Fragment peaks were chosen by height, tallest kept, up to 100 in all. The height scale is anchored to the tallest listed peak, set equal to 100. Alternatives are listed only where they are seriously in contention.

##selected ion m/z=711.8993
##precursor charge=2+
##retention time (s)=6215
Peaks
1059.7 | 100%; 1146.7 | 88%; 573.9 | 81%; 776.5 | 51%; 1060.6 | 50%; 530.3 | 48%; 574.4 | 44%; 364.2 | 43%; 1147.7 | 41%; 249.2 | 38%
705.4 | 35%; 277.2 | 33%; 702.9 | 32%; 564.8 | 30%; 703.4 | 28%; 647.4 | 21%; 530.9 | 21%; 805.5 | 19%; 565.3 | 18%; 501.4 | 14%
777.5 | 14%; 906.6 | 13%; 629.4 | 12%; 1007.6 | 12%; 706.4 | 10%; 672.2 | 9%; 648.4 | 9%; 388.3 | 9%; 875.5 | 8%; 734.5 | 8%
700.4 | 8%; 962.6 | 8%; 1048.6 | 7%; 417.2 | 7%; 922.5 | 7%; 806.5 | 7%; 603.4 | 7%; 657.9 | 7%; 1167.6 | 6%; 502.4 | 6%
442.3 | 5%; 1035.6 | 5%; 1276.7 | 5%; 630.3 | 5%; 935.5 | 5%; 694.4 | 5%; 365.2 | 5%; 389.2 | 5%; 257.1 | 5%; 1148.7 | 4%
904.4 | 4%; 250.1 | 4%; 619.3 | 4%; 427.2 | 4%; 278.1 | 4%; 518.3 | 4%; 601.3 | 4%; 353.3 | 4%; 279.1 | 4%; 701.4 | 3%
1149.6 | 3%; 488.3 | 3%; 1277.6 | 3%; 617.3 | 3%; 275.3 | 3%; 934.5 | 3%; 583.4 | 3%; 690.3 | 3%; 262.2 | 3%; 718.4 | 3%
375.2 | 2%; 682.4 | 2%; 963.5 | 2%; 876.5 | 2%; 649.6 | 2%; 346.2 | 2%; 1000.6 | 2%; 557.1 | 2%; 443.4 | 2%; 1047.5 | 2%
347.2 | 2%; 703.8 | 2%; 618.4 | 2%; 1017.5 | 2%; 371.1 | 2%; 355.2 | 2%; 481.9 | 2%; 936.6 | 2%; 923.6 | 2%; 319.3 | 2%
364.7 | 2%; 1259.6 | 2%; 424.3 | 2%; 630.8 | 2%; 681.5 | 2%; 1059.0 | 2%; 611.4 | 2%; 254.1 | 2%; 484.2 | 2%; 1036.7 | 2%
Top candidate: YLSPSVAGFLLQK (high)
Formula: C68H107N15O18 | Calculated mass: 1421.7919 Da | Error: -5.5 ppm | Share of listed intensity explained: 70% | Bonds covered: 11 of 12 | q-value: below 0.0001 | Source protein: Phosphoglycerate kinase (AB1Y20_022475, A0AB34JJ34) | Taxon: Prymnesium parvum | Observed mass: 1421.784 Da | Order not shown by the fragments: Y1-L2
Labelled peaks:
y2	275.3
y3	388.3
y4	501.4
y5	648.4
y6	705.4
y6++	353.3
y7	776.5
y8	875.5
y9	962.6
y10	1059.7
y11	1146.7
y11++	573.9
b2	277.2
b3	364.2
b6	647.4
b7	718.4
b9	922.5
b10	1035.6
b12	1276.7
y2-H2O	257.1
b3-H2O	346.2
b6-H2O	629.4
b7-H2O	700.4
b9-H2O	904.4
b10-H2O	1017.5
a2	249.2
a10	1007.6
y10++ or b5-H2O	530.3
precursor-H2O++	702.9
y4 iso1	502.4
b6-H2O iso1	630.3
b7-H2O iso1	701.4
y6 iso1	706.4
y7 iso1	777.5
y8 iso1	876.5
b9 iso1	923.6
y9 iso1	963.5
b10 iso1	1036.7
y10 iso1	1060.6
y11 iso1	1147.7
b12 iso1	1277.6

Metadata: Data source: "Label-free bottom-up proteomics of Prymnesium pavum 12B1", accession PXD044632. Origin (species): Prymnesium parvum. Sample conditions: strain: 12B1; material: lyophilized cell pellet; extract: tryptic peptides (urea/SDS lysate). For digestion, trypsin was used. Acquisition: CID on Orbitrap Fusion. MS2 resolution: low (0.5 m/z tolerance).